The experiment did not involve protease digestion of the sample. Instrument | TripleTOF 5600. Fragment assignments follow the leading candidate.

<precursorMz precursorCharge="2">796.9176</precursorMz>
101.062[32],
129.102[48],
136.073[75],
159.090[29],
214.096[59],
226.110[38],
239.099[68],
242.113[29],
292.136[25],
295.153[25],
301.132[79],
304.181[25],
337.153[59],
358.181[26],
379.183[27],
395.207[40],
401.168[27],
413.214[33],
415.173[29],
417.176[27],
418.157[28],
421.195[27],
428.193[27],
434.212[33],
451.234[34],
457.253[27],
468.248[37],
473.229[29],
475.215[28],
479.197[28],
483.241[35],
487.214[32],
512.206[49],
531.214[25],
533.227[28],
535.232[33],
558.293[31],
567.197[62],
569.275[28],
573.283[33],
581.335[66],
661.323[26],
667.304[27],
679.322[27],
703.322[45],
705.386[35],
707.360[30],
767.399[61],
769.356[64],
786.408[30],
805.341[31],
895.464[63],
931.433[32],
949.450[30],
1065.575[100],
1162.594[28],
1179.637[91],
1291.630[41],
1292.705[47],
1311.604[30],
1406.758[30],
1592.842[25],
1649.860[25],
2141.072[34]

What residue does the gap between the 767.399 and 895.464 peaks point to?
Observed 128.065, residue mass 128.059, matched to glutamine (Q).

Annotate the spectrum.
468.248 -> y4, 581.335 -> y5 +L, 767.399 -> y7 +AD, 895.464 -> y8 +Q, 1065.575 -> y10 +GL, 1179.637 -> y11 +N, 1292.705 -> y12 +L, 1406.758 -> y13 +N, 301.132 -> b2 +WN, 129.102 -> y1-H2O, 451.234 -> y4-NH3, 679.322 -> y6-NH3, 1162.594 -> y11-NH3, 1592.842 -> precursor, 413.214 -> internal-NGLQ, 159.090 -> imm. W

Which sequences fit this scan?
1. WNLNGLQADLSSFK 99%